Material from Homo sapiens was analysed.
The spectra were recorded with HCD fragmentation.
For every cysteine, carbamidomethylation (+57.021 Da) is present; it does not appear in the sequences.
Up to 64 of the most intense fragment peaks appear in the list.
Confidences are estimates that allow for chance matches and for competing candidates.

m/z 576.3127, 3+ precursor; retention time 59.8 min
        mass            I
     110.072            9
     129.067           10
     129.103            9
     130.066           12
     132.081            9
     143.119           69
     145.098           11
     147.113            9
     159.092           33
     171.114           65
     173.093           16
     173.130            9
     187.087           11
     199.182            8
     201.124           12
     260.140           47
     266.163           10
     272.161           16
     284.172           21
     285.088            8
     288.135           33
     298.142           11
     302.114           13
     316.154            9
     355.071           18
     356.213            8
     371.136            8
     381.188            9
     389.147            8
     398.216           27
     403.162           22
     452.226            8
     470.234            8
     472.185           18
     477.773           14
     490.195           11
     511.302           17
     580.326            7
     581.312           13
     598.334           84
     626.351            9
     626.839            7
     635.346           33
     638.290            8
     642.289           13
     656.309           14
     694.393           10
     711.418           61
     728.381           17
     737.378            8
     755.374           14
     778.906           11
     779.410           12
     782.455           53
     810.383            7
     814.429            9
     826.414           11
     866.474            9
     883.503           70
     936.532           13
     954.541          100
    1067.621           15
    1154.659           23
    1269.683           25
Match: VATWDSIATALSLNHK 99%
Formula: C77H123N21O24
Calculated mass: 1725.9050 Da
Bond coverage: 15 of 15
From protein: Glutamyl aminopeptidase (ENPEP, Q07075)
Taxon: Homo sapiens
Precursor neutral mass: 1725.916 Da
Identified fragments: 110.072 H immonium, 129.103 y1-H2O, 143.119 a2, 145.098 int. AT-CO, 147.113 y1, 159.092 W immonium, 171.114 b2, 173.093 int. AT, 173.130 int. SI-CO, 201.124 int. SI, 260.140 int. TW-CO, 266.163 y2-H2O, 272.161 b3, 284.172 y2, 288.135 int. TW, 298.142 int. DSI-H2O, 302.114 int. WD, 316.154 int. DSI, 356.213 y6++, 371.136 int. WDS-H2O, 381.188 y3-NH3, 389.147 int. WDS, 398.216 y3, 403.162 int. TWD, 452.226 int. SLNH, 477.773 y9++, 490.195 int. TWDS, 511.302 y4, 580.326 y5-H2O, 581.312 y5-NH3, 598.334 y5, 626.839 y12-NH3++, 635.346 y12++, 642.289 b6-H2O, 694.393 y6-NH3, 711.418 y6, 728.381 y13++, 755.374 b7-H2O, 778.906 y14++, 779.410 y14++ 13C, 782.455 y7, 814.429 y15++, 826.414 b8-H2O, 866.474 y8-NH3, 883.503 y8, 936.532 y9-H2O, 954.541 y9, 1067.621 y10, 1154.659 y11, 1269.683 y12